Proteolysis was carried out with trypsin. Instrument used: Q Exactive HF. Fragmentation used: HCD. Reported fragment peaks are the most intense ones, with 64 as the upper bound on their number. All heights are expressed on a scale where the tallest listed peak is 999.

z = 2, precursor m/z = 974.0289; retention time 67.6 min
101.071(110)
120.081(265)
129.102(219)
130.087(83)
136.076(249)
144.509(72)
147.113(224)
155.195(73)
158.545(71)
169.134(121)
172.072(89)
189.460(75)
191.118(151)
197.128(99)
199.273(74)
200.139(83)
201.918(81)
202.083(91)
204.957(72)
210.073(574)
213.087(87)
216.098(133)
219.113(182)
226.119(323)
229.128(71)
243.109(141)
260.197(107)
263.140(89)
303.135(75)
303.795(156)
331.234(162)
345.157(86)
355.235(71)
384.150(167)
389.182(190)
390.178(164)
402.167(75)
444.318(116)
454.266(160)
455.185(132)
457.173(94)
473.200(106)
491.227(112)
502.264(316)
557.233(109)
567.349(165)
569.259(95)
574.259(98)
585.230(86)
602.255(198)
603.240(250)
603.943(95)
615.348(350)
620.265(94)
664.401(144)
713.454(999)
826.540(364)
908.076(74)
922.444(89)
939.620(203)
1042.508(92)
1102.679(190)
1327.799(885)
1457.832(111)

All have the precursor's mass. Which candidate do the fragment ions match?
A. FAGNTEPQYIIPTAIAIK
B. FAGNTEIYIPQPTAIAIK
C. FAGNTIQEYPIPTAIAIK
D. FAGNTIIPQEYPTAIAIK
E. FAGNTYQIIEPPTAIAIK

A

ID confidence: good
Fragment assignments: 101.07 -> immonium Q, 120.08 -> immonium F, 129.10 -> y1-H2O, 130.09 -> y1-NH3, 136.08 -> immonium Y, 147.11 -> y1, 172.07 -> int. GN, 191.12 -> a2, 216.10 -> int. NT, 219.11 -> b2, 226.12 -> int. PQ, 243.11 -> int. AGN, 260.20 -> y2, 331.23 -> y3, 389.18 -> int. PQY, 390.18 -> b4, 444.32 -> y4, 454.27 -> int. PTAIA, 491.23 -> b5, 502.26 -> int. PQYI, 567.35 -> int. PTAIAI, 602.26 -> b6-H2O, 603.24 -> b6-NH3, 615.35 -> int. PQYII, 620.27 -> b6, 664.40 -> y12(2+), 713.45 -> y7, 826.54 -> y8, 939.62 -> y9, 1102.68 -> y10, 1327.80 -> y12